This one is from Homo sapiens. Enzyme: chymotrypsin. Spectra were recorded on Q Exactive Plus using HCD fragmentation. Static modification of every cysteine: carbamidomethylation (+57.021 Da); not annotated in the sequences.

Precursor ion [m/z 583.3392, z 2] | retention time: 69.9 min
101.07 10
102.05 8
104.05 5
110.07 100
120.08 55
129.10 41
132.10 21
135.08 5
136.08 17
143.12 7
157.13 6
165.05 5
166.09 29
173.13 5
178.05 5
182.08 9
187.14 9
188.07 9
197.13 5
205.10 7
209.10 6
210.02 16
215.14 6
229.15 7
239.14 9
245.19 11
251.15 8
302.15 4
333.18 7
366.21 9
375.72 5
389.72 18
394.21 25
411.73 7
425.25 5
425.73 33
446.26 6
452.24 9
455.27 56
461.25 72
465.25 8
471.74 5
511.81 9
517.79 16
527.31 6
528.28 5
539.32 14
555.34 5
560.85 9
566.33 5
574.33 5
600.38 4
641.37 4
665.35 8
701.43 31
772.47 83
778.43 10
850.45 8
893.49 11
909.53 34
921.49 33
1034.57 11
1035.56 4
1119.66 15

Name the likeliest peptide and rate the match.
(ac)-TLHATRGAALL
Posterior probability: 0.99
Not ruled out: -

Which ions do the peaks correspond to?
[(132.10, "y1+"), (245.19, "y2+"), (600.38, "y6+"), (701.43, "y7+"), (772.47, "y8+"), (909.53, "y9+"), (455.27, "y9++"), (511.81, "y10++"), (394.21, "b3+"), (465.25, "b4+"), (850.45, "b8+"), (425.73, "b8++"), (921.49, "b9+"), (461.25, "b9++"), (1034.57, "b10+"), (517.79, "b10++"), (446.26, "y9-H2O++"), (239.14, "b2-H2O+"), (452.24, "b9-H2O++"), (229.15, "a2+"), (366.21, "a3+"), (893.49, "a9+"), (574.33, "parent-H2O++"), (209.10, "internal HA"), (251.15, "internal LH"), (110.07, "immonium H")]

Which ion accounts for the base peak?
m/z 110.07 is labelled immonium H, which refers to the immonium ion of histidine.

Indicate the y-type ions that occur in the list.
y1, y2, y6, y7, y8, y9 and y10.